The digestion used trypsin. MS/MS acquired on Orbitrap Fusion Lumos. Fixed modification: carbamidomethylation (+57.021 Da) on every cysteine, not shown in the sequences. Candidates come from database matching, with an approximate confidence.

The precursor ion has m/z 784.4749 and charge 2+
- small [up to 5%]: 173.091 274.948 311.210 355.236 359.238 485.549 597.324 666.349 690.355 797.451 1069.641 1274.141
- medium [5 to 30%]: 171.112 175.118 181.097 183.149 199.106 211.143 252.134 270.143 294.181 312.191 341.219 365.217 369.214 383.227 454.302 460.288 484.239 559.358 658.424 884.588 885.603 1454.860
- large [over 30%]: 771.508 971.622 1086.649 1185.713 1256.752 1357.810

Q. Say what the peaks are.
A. y1 (175.118); y3 (359.238); y4 (460.288); y5 (559.358); y6 (658.424); y7 (771.508); y8 (884.588); y9 (971.622); y10 (1086.649); y11 (1185.713); y12 (1256.752); y13 (1357.810); y14 (1454.860); b2 (211.143); b3 (312.191); b4 (383.227); b6 (597.324); b3-H2O (294.181); b4-H2O (365.217); b7-H2O (666.349); a2 (183.149); int. AV (171.112); int. TA (173.091); int. PT-H2O (181.097); int. PT (199.106); int. PTA-H2O (252.134); int. PTA (270.143); int. PTAV (369.214); int. PTAVD (484.239)

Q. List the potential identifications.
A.
1. LPTAVDSLLVVTLAR, probability 99%

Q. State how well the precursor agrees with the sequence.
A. The m/z calculates to 784.4745, so the error is +0.5 ppm.

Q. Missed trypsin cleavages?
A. The peptide contains none.